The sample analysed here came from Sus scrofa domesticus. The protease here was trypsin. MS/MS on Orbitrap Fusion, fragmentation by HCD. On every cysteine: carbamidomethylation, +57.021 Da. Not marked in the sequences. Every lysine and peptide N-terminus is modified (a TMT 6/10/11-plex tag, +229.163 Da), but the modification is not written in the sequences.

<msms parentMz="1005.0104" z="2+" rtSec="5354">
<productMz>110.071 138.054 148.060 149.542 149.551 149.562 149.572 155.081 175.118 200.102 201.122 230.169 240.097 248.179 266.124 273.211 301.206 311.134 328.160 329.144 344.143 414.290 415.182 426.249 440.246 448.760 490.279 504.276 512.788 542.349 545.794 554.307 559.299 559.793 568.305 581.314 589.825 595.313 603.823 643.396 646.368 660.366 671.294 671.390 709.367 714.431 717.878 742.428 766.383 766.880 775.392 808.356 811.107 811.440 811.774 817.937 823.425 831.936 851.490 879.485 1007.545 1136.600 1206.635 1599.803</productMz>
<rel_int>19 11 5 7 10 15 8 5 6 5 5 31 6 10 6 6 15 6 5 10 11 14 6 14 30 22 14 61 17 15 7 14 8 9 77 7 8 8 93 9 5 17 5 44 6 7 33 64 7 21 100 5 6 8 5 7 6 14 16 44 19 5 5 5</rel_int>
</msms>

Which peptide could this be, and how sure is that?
{"ALQEAHQQALDDLQAE": "99%"}

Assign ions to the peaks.
imm H 110.07
y1 148.06
internal-QA 200.10
tag ion 230.17
internal-HQ 266.12
a1 273.21
b1 301.21
internal-QQA 328.16
y3-H2O 329.14
internal-LDD 344.14
b2 414.29
internal-ALDD 415.18
b3 542.35
b8-H2O^2+ 559.30
b8-NH3^2+ 559.79
b8^2+ 568.31
b9-NH3^2+ 595.31
b9^2+ 603.82
a4 643.40
b10^2+ 660.37
b4 671.39
b11-NH3^2+ 709.37
a5 714.43
b11^2+ 717.88
b5 742.43
b12-H2O^2+ 766.38
b12-NH3^2+ 766.88
b12^2+ 775.39
b13-NH3^2+ 823.43
b13^2+ 831.94
a6 851.49
b6 879.49
b7 1007.55
b9 1206.64